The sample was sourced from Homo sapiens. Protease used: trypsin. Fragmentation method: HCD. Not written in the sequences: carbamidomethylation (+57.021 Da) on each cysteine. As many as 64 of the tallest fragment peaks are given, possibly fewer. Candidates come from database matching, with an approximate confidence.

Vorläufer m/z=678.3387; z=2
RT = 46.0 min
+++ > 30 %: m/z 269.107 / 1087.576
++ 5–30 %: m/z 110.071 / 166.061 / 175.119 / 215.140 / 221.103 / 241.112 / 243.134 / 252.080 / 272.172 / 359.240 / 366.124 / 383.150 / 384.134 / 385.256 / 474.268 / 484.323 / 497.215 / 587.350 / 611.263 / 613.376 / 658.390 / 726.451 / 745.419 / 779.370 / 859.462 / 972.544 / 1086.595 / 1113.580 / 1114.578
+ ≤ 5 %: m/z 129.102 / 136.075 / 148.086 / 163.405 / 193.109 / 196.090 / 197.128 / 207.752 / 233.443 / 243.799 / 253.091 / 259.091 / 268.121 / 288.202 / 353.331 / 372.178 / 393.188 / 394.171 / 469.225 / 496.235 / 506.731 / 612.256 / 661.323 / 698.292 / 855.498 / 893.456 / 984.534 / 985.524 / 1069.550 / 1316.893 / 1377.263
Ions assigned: 269.107 [b_2], 1087.576 [y_10], 359.240 [y_3], 859.462 [y_8], 745.419 [y_7], 384.134 [b_3], 972.544 [y_9], 175.119 [y_1], 497.215 [b_4], 658.390 [y_6], 110.071 [imm. H], 474.268 [y_4], 241.112 [a_2], 611.263 [b_5], 587.350 [y_5], 366.124 [b_3-H2O], 469.225 [a_4], 1069.550 [y_10-H2O], 698.292 [b_6], 288.202 [y_2], 253.091 [int HN(deam)]
Sequence: MHN(deam)LNSALDALR, firm
Chemical formula: C56H94N18O19S; Monoisotopic mass: 1354.6663 Da; Cleavages seen: 10 of 11